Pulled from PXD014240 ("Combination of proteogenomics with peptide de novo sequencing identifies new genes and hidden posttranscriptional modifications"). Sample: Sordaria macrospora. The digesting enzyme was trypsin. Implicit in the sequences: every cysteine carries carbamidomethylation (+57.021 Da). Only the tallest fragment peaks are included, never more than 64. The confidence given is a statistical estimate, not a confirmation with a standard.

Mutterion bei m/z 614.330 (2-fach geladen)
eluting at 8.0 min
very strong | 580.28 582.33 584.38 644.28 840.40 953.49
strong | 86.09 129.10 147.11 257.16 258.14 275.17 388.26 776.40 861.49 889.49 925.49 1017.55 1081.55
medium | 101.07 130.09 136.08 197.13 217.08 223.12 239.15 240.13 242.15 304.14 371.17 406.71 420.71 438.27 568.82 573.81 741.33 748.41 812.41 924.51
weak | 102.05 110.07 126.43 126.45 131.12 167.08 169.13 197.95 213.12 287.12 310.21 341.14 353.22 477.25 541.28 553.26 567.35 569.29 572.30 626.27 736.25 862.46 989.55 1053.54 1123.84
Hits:
1. M(+15.99)RPQDPVIQK	near certain, 99%
Modified residues: oxidation on M1
Formula: C52H90N16O16S
Calculated monoisotopic mass: 1226.6441 Da
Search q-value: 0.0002
Protein: hydroxyacylglutathione hydrolase (SMACR_02597, A0A8S9A722)
Location: 251-260
Species: Sordaria macrospora
Ion assignments: {"86.09": "imm(L/I)", "101.07": "imm(Q)", "129.10": "y1-18", "130.09": "y1-17", "147.11": "y1", "169.13": "internal-PV-28", "197.13": "internal-PV", "242.15": "internal-IQ", "257.16": "y2-18", "258.14": "y2-17", "275.17": "y2", "287.12": "b2-17", "304.14": "b2", "310.21": "internal-PVI", "341.14": "internal-PQD", "371.17": "b6^2", "388.26": "y3", "420.71": "b7^2", "438.27": "internal-PVIQ", "477.25": "b8^2", "541.28": "b9^2", "567.35": "y5-17", "580.28": "b5-64", "582.33": "precursor-64^2", "584.38": "y5", "626.27": "b5-18", "644.28": "b5", "741.33": "b6", "776.40": "b7-64", "812.41": "a7", "840.40": "b7", "889.49": "b8-64", "924.51": "y8", "925.49": "a8", "953.49": "b8", "1017.55": "b9-64", "1081.55": "b9"}